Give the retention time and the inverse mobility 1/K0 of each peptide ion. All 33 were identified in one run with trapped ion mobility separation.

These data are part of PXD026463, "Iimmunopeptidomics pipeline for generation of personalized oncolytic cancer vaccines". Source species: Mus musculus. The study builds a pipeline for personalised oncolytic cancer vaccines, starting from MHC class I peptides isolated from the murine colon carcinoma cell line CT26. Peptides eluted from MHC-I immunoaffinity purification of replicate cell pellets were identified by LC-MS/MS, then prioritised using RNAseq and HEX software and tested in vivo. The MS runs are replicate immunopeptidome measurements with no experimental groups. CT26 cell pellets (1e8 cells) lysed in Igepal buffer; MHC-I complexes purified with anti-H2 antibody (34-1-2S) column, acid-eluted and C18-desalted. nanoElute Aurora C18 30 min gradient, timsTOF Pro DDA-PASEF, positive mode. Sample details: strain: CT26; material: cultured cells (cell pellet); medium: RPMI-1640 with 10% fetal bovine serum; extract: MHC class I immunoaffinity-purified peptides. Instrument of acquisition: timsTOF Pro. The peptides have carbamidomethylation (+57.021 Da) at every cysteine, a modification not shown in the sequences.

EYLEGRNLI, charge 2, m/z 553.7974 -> 1/K0 0.909, RT 19.4 min
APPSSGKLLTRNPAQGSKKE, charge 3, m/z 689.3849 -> 1/K0 0.950, RT 12.2 min
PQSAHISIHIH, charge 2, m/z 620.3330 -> 1/K0 0.978, RT 10.4 min
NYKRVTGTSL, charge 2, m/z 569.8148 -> 1/K0 0.938, RT 10.1 min
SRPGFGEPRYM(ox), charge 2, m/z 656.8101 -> 1/K0 0.977, RT 13.1 min
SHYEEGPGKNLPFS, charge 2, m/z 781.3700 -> 1/K0 1.040, RT 15.7 min
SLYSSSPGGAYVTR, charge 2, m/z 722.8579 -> 1/K0 1.022, RT 15.4 min
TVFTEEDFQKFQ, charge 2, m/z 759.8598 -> 1/K0 1.023, RT 21.5 min
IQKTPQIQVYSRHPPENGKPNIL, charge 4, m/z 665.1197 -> 1/K0 0.963, RT 15.4 min
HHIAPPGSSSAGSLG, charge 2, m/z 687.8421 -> 1/K0 1.001, RT 11.6 min
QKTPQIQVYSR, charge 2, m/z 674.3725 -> 1/K0 1.001, RT 13.2 min
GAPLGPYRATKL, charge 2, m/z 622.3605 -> 1/K0 1.001, RT 14.2 min
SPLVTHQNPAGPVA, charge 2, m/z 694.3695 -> 1/K0 0.998, RT 14.1 min
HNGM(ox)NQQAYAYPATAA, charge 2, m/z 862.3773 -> 1/K0 1.102, RT 13.3 min
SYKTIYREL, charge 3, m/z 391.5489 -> 1/K0 0.783, RT 14.2 min
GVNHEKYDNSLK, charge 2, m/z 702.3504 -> 1/K0 1.021, RT 3.3 min
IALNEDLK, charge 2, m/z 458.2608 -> 1/K0 0.835, RT 15.4 min
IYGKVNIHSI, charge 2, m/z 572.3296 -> 1/K0 0.960, RT 14.7 min
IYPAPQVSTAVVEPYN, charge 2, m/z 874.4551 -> 1/K0 1.116, RT 23.6 min
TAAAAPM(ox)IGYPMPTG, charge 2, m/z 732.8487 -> 1/K0 1.013, RT 22.7 min
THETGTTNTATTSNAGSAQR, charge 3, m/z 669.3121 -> 1/K0 0.872, RT 3.5 min
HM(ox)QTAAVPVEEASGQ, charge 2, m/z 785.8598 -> 1/K0 1.071, RT 13.0 min
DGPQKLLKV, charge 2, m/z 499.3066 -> 1/K0 0.858, RT 15.1 min
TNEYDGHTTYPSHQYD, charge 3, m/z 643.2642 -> 1/K0 0.826, RT 11.7 min
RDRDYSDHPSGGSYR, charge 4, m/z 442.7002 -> 1/K0 0.824, RT 3.4 min
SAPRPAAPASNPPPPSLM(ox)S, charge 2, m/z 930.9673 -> 1/K0 1.158, RT 14.7 min
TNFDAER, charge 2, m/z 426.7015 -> 1/K0 0.773, RT 7.2 min
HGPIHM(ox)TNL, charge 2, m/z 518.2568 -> 1/K0 0.864, RT 9.2 min
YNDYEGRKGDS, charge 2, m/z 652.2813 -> 1/K0 0.946, RT 9.4 min
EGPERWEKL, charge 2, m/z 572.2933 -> 1/K0 0.921, RT 13.7 min
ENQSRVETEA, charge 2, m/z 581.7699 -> 1/K0 0.888, RT 3.4 min
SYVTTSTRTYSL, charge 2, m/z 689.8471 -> 1/K0 1.003, RT 16.5 min
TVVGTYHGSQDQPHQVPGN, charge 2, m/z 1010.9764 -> 1/K0 1.188, RT 11.8 min